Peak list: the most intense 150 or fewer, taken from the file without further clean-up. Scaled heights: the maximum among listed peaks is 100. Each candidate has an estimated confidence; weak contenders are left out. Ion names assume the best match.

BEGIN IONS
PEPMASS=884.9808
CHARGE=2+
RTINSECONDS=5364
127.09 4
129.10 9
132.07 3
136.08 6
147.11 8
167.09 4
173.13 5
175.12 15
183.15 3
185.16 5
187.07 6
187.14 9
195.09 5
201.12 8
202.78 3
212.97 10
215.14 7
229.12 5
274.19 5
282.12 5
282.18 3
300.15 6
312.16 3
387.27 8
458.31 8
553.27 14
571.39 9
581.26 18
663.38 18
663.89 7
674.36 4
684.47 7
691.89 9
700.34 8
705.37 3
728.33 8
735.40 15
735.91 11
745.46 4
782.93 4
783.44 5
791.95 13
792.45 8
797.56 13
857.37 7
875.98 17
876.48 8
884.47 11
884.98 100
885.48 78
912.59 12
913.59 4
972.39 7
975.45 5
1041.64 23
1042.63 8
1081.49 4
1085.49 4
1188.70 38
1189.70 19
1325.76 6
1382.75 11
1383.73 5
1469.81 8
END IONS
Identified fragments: 884.98 parent^2, 885.48 parent^2 isotope, 1188.70 y(10), 1041.64 y(9), 1189.70 y(10) isotope, 663.38 y(11)^2, 581.26 b(6), 875.98 parent-18^2, 175.12 y(1), 735.40 y(13)^2, 553.27 a(6), 791.95 y(14)^2, 797.56 y(7), 912.59 y(8), 735.91 y(13)^2 isotope, 1382.75 y(12), 571.39 y(5), 691.89 y(12)^2, 387.27 y(3), 728.33 b(7), 700.34 a(7), 1469.81 y(13), 458.31 y(4), 201.12 internal LS, 792.45 y(14)^2 isotope, 876.48 parent-18^2 isotope, 663.89 y(11)^2 isotope, 684.47 y(6), 972.39 b(9), 857.37 b(8), 187.07 b(2), 300.15 b(3), 1325.76 y(11), 173.13 internal LS-28, 282.12 internal SGH, 783.44 y(14)-17^2, 229.12 internal DL, 274.19 y(2), 195.09 internal GH, 1085.49 b(10), 913.59 y(8) isotope, 782.93 y(14)-18^2, 167.09 internal GH-28
Top hit: GELSGHFEDLLLAIVR
Conf.: high
PTMs: none
Formula: C80H129N21O24
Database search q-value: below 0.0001

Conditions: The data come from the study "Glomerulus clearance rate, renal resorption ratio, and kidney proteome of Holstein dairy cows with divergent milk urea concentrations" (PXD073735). The biological material was derived from Bos taurus. The study asks why Holstein dairy cows with high milk urea concentrations have lower renal clearance of urea, uric acid and creatinine. It compares renal clearance and the kidney cortex and medulla proteome of 9 high-milk-urea cows with 9 low-milk-urea cows kept on the same diet. The sample: strain: German Holstein; material: kidney cortex and medulla; medium: total mixed ration, 15% crude protein. Enzymatic digestion was performed using trypsin. Which instrument? Q Exactive HF.